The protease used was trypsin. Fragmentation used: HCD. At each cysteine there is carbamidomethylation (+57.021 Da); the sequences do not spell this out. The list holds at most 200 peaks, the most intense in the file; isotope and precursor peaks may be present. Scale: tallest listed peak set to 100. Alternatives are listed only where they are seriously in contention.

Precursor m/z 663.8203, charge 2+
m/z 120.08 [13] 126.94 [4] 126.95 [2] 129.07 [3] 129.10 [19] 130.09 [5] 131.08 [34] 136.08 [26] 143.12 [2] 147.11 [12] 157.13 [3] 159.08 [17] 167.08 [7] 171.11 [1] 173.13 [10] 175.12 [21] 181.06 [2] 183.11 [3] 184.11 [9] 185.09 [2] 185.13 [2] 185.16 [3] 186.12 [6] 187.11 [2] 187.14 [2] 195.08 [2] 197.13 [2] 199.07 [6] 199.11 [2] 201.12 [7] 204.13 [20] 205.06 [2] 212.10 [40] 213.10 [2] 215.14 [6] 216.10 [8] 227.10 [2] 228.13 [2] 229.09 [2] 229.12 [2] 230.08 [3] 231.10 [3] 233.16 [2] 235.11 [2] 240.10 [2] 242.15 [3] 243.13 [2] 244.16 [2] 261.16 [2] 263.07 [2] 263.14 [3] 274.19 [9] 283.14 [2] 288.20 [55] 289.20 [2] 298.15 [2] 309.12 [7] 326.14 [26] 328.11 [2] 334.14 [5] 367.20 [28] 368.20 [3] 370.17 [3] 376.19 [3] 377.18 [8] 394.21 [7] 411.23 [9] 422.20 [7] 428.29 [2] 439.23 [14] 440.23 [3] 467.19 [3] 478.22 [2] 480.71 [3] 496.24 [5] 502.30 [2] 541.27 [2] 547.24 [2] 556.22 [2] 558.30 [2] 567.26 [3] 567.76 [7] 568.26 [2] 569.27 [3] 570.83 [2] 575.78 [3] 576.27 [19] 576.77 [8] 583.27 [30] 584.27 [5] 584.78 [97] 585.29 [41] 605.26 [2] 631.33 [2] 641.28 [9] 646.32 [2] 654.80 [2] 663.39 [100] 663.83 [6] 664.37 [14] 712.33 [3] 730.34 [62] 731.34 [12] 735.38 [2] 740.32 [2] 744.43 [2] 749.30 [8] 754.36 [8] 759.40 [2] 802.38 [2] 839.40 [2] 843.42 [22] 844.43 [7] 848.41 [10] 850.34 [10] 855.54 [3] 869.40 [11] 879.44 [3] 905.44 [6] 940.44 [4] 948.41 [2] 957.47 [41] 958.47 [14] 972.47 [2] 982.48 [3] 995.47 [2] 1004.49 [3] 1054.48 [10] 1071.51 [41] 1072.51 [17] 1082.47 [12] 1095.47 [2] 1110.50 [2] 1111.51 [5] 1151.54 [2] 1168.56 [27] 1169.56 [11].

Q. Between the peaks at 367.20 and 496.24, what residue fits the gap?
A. Measured gap 129.04 versus residue mass 129.04: a match to glutamate (E).

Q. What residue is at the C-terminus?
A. Lysine, K.

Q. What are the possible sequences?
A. SAPNNLFSEYGK
Posterior probability: 99%

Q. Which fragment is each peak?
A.
147.11 y1+
204.13 y2+
367.20 y3+
496.24 y4+
583.27 y5+
730.34 y6+
843.42 y7+
957.47 y8+
1071.51 y9+
1168.56 y10+
584.78 y10++
159.08 b2+
370.17 b4+
129.10 y1-H2O+
130.09 y1-NH3+
186.12 y2-H2O+
187.11 y2-NH3+
712.33 y6-H2O+
940.44 y8-NH3+
1054.48 y9-NH3+
1151.54 y10-NH3+
575.78 y10-H2O++
576.27 y10-NH3++
467.19 b5-NH3+
131.08 a2+
228.13 a3+
184.11 internal PN-CO
212.10 internal PN
229.09 internal NN
233.16 internal LF-CO
235.11 internal FS
261.16 internal LF
283.14 internal APN
326.14 internal PNN
120.08 immonium F
136.08 immonium Y
213.10 internal PN M+1
368.20 y3+ M+1
576.77 y10-NH3++ M+1
584.27 y5+ M+1
585.29 y10++ M+1
731.34 y6+ M+1
844.43 y7+ M+1
958.47 y8+ M+1
1072.51 y9+ M+1
1169.56 y10+ M+1

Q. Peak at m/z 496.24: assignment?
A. Assignment for m/z 496.24: y4+, i.e. the last 4 residues (EYGK), charge 1+.